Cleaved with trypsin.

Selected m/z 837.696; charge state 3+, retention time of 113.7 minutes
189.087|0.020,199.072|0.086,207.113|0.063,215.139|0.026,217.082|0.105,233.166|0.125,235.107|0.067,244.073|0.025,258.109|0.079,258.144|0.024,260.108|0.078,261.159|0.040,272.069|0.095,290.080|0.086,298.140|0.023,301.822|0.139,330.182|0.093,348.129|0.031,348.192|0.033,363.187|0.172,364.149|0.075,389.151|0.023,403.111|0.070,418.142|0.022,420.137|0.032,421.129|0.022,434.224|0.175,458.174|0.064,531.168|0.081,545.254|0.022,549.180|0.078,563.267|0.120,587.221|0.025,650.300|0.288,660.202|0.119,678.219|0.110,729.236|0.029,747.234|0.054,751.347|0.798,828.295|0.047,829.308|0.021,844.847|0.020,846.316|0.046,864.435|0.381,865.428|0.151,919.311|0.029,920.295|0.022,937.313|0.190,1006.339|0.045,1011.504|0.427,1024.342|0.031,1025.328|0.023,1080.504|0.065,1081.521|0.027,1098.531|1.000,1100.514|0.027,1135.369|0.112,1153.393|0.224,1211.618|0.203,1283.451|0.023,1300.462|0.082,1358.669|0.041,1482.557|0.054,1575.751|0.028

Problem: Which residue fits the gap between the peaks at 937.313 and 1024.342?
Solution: Subtraction gives 87.029, which matches the residue mass of serine (S) (87.032).

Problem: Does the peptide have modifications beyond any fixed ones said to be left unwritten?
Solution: Yes - carbamidomethylation on C2 and carbamidomethylation on C6.

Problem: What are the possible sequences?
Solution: EC[Carbamidomethyl]MQEC[Carbamidomethyl]VSEFISFITSEASEK, probability 0.99

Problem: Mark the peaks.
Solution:
- 189.09: internal-TS
- 199.07: internal-SE-18
- 207.11: internal-SF-28
- 215.14: internal-IT
- 217.08: internal-SE
- 233.17: internal-FI-28
- 235.11: internal-SF
- 258.11: internal-QE
- 258.14: y2-18
- 260.11: internal-MQ
- 261.16: internal-FI
- 272.07: b2-18
- 290.08: b2
- 330.18: internal-FIS-18
- 348.19: internal-FIS
- 363.19: y3
- 364.15: internal-SEF
- 389.15: internal-MQE
- 403.11: b3-18
- 418.14: internal-QEC[Carbamidomethyl]
- 420.14: internal-C[Carbamidomethyl]MQ
- 434.22: y4
- 531.17: b4-18
- 545.25: y5-18
- 549.18: b4
- 563.27: y5
- 650.30: y6
- 660.20: b5-18
- 678.22: b5
- 751.35: y7
- 864.44: y8
- 919.31: b7-18
- 920.30: b7-17
- 937.31: b7
- 1006.34: b8-18
- 1011.50: y9
- 1024.34: b8
- 1098.53: y10
- 1135.37: b9-18
- 1153.39: b9
- 1211.62: y11
- 1283.45: b10-17
- 1300.46: b10
- 1358.67: y12
- 1482.56: b12-18